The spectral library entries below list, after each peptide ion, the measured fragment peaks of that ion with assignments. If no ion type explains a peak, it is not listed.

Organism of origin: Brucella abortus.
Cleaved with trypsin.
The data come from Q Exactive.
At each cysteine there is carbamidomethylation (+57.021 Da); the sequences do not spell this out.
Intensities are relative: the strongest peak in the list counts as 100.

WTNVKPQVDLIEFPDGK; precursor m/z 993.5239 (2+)
120.081,"3" (Imm-F)
129.103,"29" (y1-H2O)
159.092,"22" (Imm-W)
186.124,"16" (y2-H2O)
204.135,"38" (y2)
213.088,"3" (internal PD)
214.119,"4" (internal NV)
216.098,"4" (internal TN)
226.120,"4" (internal PQ)
228.171,"3" (internal VK)
288.138,"17" (b2)
315.166,"9" (internal TNV)
319.162,"4" (y3)
325.188,"15" (internal PQV)
342.213,"3" (internal NVK)
384.166,"24" (b3-H2O)
398.203,"13" (y4-H2O)
402.178,"43" (b3)
416.215,"76" (y4)
440.213,"9" (internal PQVD)
473.251,"32" (a4)
501.247,"30" (b4)
545.275,"3" (y5-H2O)
553.299,"8" (internal PQVDL)
563.284,"37" (y5)
612.317,"4" (b5-NH3)
629.342,"4" (b5)
666.385,"10" (internal PQVDLI)
679.347,"2" (y12++)
692.327,"22" (y6)
743.402,"11" (y13++)
805.408,"8" (y7)
918.492,"10" (y8)
953.509,"3" (b8)
984.509,"3" (parent-H2O++)
985.005,"8" (parent-NH3++)
1033.513,"4" (y9)
1068.551,"6" (b9)
1132.589,"7" (y10)
1181.638,"4" (b10)
1294.715,"4" (b11)
1339.696,"3" (y12-H2O)
1357.706,"100" (y12)
1423.757,"8" (b12)
1485.796,"21" (y13)
1570.815,"11" (b13)
1782.913,"2" (b15)
Estimated probability: 0.99

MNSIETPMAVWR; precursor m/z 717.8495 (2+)
175.119,"13" (y1)
202.082,"9" (internal NS)
218.096,"2" (a2)
243.136,"2" (internal IE)
246.091,"33" (b2)
300.137,"2" (internal PMA)
315.117,"36" (b3-H2O)
316.097,"3" (b3-NH3)
330.164,"2" (internal SIE)
333.123,"27" (b3)
344.175,"2" (y2-NH3)
361.199,"11" (y2)
380.200,"3" (y6++)
401.187,"13" (internal TPMA)
428.195,"6" (b4-H2O)
430.722,"2" (y7++)
460.268,"6" (y3)
531.304,"8" (y4)
662.349,"3" (y5)
742.370,"3" (y6-NH3)
759.394,"88" (y6)
860.447,"56" (y7)
971.484,"15" (y8-H2O)
972.469,"6" (y8-NH3)
989.491,"100" (y8)
1102.571,"27" (y9)
1171.590,"3" (y10-H2O)
1189.603,"41" (y10)
1303.642,"3" (y11)
Estimated probability: 0.99

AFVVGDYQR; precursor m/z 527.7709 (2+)
120.081,"100" (Imm-F)
136.076,"43" (Imm-Y)
175.119,"20" (y1)
191.118,"45" (a2)
219.114,"14" (b2)
638.286,"15" (y5)
737.364,"21" (y6)
836.425,"17" (y7)
Estimated probability: 0.98

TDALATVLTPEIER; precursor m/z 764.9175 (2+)
157.134,"4" (internal AL-CO)
175.120,"13" (y1)
185.129,"7" (internal AL)
187.072,"1" (internal DA)
189.088,"2" (a2)
213.160,"1" (internal VL)
215.141,"1" (internal LT)
217.082,"35" (b2)
256.167,"2" (internal ALA)
270.109,"5" (b3-H2O)
288.119,"70" (b3)
300.156,"5" (internal DAL)
304.164,"2" (y2)
340.189,"1" (internal PEI)
373.208,"9" (a4)
383.193,"4" (b4-H2O)
401.203,"11" (b4)
417.248,"6" (y3)
444.246,"2" (a5)
454.231,"6" (b5-H2O)
472.240,"7" (b5)
555.278,"13" (b6-H2O)
573.289,"2" (b6)
626.316,"7" (y5-NH3)
643.342,"36" (y5)
654.349,"11" (b7-H2O)
744.391,"49" (y6)
755.912,"2" (parent-H2O++)
767.422,"1" (b8-H2O)
839.463,"5" (y7-H2O)
857.475,"100" (y7)
956.535,"47" (y8)
1039.576,"2" (y9-H2O)
1057.591,"83" (y9)
1110.619,"14" (y10-H2O)
1128.629,"66" (y10)
1241.717,"8" (y11)
1312.760,"2" (y12)
Estimated probability: 0.99